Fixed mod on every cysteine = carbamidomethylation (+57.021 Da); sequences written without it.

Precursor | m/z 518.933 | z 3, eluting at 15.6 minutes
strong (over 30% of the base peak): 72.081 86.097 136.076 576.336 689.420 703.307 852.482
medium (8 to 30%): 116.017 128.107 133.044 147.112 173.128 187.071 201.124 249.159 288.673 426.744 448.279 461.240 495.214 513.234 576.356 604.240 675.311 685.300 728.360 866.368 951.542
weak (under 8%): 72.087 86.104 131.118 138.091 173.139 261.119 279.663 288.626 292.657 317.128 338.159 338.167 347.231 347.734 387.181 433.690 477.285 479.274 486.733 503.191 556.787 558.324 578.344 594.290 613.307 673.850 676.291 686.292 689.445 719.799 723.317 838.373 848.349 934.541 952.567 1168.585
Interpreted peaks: 72.081 imm V | 86.097 imm L/I | 133.044 imm C(cam) | 136.076 imm Y | 147.112 y1 | 173.128 a2 | 187.071 internal GE | 201.124 b2 | 279.663 y5-H2O(2+) | 288.673 y5(2+) | 317.128 internal GCV | 347.231 y3 | 387.181 b4 | 426.744 y7(2+) | 448.279 y4 | 558.324 y5-H2O | 576.336 y5 | 604.240 b6 | 675.311 a7 | 685.300 b7-H2O | 689.420 y6 | 703.307 b7 | 728.360 y13(2+) | 838.373 a8 | 848.349 b8-H2O | 852.482 y7 | 866.368 b8 | 934.541 y8-NH3 | 951.542 y8 | 1168.585 y10
Potential peptides:
1. VTGEGCVYLQTSLK | confident
Formula: C67H111N17O23S
Calculated monoisotopic mass: 1553.7759 Da
Intensity explained: 73%
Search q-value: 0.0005
Order not fixed by the main ion series: G3-E4, G5-C6, S12-L13

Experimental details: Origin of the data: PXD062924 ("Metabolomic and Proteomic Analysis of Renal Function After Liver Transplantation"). The specimen is from Homo sapiens. Experimental condition: run type: pooled QC; method: iterative MS/MS, 8 µl injection, HSA/immunoglobulin depleted. Digestion enzyme: trypsin. Ion dissociation was performed by CID.